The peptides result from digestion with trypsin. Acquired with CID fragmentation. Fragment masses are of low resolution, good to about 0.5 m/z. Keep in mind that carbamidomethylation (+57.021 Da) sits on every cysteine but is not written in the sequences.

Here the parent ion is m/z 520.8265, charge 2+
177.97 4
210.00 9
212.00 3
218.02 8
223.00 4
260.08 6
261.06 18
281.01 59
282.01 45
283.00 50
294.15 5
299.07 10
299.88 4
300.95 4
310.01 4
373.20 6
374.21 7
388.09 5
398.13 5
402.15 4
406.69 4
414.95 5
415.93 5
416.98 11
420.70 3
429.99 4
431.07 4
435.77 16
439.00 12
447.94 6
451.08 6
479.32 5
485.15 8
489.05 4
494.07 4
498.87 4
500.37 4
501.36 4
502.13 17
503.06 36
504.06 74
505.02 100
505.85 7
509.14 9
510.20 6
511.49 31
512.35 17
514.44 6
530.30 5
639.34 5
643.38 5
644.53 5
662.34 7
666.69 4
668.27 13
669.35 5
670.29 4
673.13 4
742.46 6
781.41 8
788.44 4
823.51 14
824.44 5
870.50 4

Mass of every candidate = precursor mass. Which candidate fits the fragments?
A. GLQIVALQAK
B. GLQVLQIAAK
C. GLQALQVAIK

B, i.e. GLQVLQIAAK.

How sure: 99%
Annotation: y2 (218.02); b3-H2O (281.01); b3 (299.07); b4 (398.13); y4 (402.15); y8^2 (435.77); y5 (530.30); b6 (639.34); y6 (643.38); y7 (742.46); b8 (823.51); b8 iso1 (824.44); y8 (870.50)